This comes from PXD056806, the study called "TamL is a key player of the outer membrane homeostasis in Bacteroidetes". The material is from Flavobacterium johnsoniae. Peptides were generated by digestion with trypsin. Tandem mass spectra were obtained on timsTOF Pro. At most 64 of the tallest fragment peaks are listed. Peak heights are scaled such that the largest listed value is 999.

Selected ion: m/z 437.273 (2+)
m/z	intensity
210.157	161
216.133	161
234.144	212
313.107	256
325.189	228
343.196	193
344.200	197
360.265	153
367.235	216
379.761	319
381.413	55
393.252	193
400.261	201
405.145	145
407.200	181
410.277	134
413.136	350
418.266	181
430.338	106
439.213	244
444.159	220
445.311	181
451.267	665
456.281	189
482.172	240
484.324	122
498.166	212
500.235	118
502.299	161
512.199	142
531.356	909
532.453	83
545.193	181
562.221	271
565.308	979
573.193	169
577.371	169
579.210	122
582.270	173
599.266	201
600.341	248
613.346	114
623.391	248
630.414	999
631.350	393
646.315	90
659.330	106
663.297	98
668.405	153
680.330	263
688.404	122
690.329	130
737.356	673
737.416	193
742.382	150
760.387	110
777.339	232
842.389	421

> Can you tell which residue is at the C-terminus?
Lysine (K)

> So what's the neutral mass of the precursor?
The expression (m/z − 1.00728) × 2 evaluates to 872.531 Da.

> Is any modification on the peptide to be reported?
Nope.

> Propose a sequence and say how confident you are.
DKVILASK [high]

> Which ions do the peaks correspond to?
a2 at 216.133 | y2 at 234.144 | b3-H2O at 325.189 | b3 at 343.196 | y7²⁺ at 379.761 | y4-H2O at 400.261 | y4 at 418.266 | b4 at 456.281 | y5 at 531.356 | y6 at 630.414